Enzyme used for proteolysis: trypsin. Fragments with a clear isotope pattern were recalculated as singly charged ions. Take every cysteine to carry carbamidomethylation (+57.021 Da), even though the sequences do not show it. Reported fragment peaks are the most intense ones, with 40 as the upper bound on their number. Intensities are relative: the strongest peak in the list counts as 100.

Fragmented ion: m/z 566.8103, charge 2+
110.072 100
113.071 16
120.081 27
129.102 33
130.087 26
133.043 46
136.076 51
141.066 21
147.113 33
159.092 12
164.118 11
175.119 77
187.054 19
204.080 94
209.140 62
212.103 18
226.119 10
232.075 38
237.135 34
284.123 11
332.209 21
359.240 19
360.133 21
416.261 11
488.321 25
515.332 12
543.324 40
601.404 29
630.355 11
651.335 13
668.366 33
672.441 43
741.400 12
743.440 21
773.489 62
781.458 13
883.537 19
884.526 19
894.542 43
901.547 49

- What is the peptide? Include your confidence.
  CAQTALTLVR
Confidence in the match: very high

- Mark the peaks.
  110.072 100 n/a
113.071 16 n/a
120.081 27 n/a
129.102 33 n/a
130.087 26 n/a
133.043 46 a1
136.076 51 n/a
141.066 21 n/a
147.113 33 n/a
159.092 12 n/a
164.118 11 n/a
175.119 77 y1
187.054 19 n/a
204.080 94 a2
209.140 62 n/a
212.103 18 n/a
226.119 10 n/a
232.075 38 b2
237.135 34 n/a
284.123 11 n/a
332.209 21 n/a
359.240 19 n/a
360.133 21 b3
416.261 11 n/a
488.321 25 y4
515.332 12 n/a
543.324 40 n/a
601.404 29 y5
630.355 11 n/a
651.335 13 n/a
668.366 33 n/a
672.441 43 y6
741.400 12 n/a
743.440 21 n/a
773.489 62 y7
781.458 13 n/a
883.537 19 y8-H2O
884.526 19 y8-NH3
894.542 43 n/a
901.547 49 y8